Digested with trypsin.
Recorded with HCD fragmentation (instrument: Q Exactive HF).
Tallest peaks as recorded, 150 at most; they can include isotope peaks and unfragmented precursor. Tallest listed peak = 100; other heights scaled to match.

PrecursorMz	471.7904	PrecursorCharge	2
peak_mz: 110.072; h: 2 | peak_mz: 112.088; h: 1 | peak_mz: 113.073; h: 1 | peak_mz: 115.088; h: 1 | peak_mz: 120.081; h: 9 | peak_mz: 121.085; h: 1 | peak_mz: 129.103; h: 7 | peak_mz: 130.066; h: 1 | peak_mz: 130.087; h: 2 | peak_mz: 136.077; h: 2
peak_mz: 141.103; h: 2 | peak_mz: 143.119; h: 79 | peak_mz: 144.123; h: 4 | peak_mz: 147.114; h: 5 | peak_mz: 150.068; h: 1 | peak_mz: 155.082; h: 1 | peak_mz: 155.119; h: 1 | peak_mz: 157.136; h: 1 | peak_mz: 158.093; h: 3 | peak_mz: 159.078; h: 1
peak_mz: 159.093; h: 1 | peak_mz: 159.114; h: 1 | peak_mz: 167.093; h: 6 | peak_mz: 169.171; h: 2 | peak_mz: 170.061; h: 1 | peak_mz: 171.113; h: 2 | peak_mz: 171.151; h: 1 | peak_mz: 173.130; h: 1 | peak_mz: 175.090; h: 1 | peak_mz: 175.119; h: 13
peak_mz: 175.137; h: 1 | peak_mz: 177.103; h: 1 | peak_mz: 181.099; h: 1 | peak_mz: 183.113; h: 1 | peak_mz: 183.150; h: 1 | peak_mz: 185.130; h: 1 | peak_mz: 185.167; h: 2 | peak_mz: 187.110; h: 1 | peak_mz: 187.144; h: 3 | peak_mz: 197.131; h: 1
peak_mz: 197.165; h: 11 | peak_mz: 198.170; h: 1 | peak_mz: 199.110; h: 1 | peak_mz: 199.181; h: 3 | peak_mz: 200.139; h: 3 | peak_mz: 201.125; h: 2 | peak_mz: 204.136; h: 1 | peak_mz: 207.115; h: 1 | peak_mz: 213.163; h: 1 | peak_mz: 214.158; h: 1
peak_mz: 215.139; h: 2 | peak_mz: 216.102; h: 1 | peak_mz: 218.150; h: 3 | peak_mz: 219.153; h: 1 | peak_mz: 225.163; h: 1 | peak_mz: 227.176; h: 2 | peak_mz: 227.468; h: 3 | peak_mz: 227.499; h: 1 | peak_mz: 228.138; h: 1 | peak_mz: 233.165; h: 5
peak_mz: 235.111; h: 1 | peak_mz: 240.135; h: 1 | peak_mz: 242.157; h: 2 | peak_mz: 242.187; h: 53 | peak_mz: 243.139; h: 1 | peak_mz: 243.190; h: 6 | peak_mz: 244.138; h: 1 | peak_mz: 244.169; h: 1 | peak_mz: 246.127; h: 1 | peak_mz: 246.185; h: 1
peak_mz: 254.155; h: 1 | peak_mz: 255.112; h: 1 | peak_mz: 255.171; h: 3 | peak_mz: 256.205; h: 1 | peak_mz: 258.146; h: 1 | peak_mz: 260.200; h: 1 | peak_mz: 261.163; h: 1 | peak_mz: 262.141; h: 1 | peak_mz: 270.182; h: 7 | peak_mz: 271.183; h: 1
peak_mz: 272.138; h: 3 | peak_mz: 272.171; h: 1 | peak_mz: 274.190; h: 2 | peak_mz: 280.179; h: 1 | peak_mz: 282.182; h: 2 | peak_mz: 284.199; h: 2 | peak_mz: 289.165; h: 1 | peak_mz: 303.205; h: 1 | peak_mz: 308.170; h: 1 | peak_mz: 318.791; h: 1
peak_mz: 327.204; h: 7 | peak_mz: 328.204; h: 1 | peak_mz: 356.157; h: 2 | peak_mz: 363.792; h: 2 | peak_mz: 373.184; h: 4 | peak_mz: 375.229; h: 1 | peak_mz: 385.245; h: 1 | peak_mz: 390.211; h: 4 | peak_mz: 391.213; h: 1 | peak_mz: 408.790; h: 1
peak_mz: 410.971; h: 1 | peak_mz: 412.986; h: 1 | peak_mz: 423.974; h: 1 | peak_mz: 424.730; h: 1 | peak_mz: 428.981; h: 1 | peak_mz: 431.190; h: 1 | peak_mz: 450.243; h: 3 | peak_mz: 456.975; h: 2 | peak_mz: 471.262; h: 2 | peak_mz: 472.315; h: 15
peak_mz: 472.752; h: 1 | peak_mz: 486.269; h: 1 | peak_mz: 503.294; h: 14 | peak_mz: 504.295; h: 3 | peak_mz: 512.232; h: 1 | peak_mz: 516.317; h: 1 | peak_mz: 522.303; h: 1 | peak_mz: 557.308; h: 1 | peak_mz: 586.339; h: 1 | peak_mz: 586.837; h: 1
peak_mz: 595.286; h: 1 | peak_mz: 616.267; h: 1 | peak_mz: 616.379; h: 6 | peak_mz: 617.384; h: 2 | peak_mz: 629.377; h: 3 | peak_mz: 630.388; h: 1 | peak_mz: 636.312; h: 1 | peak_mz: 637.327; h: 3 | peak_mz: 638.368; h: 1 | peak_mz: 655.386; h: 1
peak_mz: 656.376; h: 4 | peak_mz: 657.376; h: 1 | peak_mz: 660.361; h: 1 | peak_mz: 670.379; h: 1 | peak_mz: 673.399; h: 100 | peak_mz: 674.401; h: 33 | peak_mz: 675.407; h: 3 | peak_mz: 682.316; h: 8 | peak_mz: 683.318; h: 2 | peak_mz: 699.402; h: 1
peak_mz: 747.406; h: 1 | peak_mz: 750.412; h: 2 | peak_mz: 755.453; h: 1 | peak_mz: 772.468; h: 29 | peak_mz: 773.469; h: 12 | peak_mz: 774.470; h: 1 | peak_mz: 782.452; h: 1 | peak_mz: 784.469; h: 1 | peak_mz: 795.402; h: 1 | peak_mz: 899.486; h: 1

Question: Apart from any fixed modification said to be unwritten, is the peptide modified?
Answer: Yes: carbamidomethylation on the N-terminus.

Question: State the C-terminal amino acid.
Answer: R = arginine.

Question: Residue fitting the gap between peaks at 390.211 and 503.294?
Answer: The residue matching the gap of 113.083 is leucine or isoleucine (L/I), residue mass 113.084.

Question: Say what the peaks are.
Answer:
* 112.088 = immonium R-NH3
* 143.119 = a_1
* 144.123 = a_1+i
* 158.093 = y_1-NH3
* 171.113 = b_1
* 175.119 = y_1
* 187.144 = int IT-CO
* 197.131 = int IT-H2O
* 199.181 = int II-CO
* 215.139 = int IT
* 227.176 = int II
* 242.187 = a_2
* 243.190 = a_2+i
* 270.182 = b_2
* 271.183 = b_2+i
* 272.138 = y_2-NH3
* 284.199 = int GII
* 289.165 = y_2
* 327.204 = b_3
* 328.204 = b_3+i
* 373.184 = y_3-NH3
* 385.245 = int GIIT
* 390.211 = y_3
* 391.213 = y_3+i
* 486.269 = y_4-NH3
* 503.294 = y_4
* 504.295 = y_4+i
* 616.379 = y_5
* 617.384 = y_5+i
* 655.386 = y_6-H2O
* 656.376 = y_6-NH3
* 657.376 = y_6-NH3+i
* 673.399 = y_6
* 674.401 = y_6+i
* 675.407 = y_6+2i
* 772.468 = y_7
* 773.469 = y_7+i
* 774.470 = y_7+2i

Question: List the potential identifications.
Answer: [Carbamidomethyl]-LVGIITNR
Estimated confidence: very likely, 90%
Alternatives: none in contention

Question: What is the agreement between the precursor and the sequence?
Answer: m/z calculated: 471.7902. Resulting error: +0.5 ppm.